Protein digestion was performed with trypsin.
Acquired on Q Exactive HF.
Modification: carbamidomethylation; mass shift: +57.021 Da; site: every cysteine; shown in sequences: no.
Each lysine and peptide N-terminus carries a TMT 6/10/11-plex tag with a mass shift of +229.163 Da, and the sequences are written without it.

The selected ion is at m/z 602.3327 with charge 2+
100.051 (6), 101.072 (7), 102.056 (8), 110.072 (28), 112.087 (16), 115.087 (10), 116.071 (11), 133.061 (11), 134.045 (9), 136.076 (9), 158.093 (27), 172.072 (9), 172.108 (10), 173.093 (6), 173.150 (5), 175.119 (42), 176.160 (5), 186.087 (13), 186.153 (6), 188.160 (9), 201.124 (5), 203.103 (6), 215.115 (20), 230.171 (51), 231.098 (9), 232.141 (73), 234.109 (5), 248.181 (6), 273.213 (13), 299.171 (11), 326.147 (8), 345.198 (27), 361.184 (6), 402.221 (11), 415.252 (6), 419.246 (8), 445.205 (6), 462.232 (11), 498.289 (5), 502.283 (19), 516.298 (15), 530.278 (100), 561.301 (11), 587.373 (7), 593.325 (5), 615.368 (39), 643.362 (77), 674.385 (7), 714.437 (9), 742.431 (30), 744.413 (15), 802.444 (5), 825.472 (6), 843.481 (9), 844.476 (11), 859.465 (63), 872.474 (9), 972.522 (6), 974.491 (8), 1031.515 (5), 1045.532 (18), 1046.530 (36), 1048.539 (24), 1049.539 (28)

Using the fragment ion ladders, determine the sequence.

The 2+ precursor ion, m/z 602.3327, has neutral mass 1202.651 Da.

From the C-terminus, the y series, with water plus one proton (19.018) as its origin:
y1 175.119: +156.101 = R
y2 232.141: +57.022 = G
y3 361.184: +129.043 = E
y4 462.232: +101.048 = T
y5 561.301: +99.069 = V
y6 674.385: +113.084 = L/I
y7 802.444: +128.059 = Q
y8 859.465: +57.021 = G
Subtract the last y ion from the whole peptide (MH+): 344.19 = D with the terminal +229.16

From the N-terminus, the b series, with one proton (1.007) as its origin:
b1 345.198: +344.191 = D with the terminal +229.16
b2 402.221: +57.023 = G
b3 530.278: +128.057 = Q
b4 643.362: +113.084 = L/I
b5 742.431: +99.069 = V
b6 843.481: +101.050 = T
b7 972.522: +129.041 = E
Gap from the last b ion to MH+ - H2O: 213.13 = possibly G + R, or N + V (order not shown)

The spectrum is assigned to DGQLVTEGR, calculated mass 1202.646 Da. Caveat: nothing in these steps tells L from I.

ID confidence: 99%
Assignments: imm. Q at 101.072; imm. E at 102.056; imm. R-NH3 at 112.087; y1-NH3 at 158.093; y1 at 175.119; internal GQ at 186.087; internal VT at 201.124; internal TE-CO at 203.103; y2-NH3 at 215.115; whole tag at 230.171; internal TE at 231.098; y2 at 232.141; internal GQL at 299.171; b1 at 345.198; y3 at 361.184; b2 at 402.221; y4-NH3 at 445.205; y4 at 462.232; a3 at 502.283; b3 at 530.278; y5 at 561.301; prec-H2O 2+ at 593.325; a4 at 615.368; b4 at 643.362; y6 at 674.385; a5 at 714.437; b5 at 742.431; y7 at 802.444; b6-H2O at 825.472; b6 at 843.481; y8 at 859.465; b7 at 972.522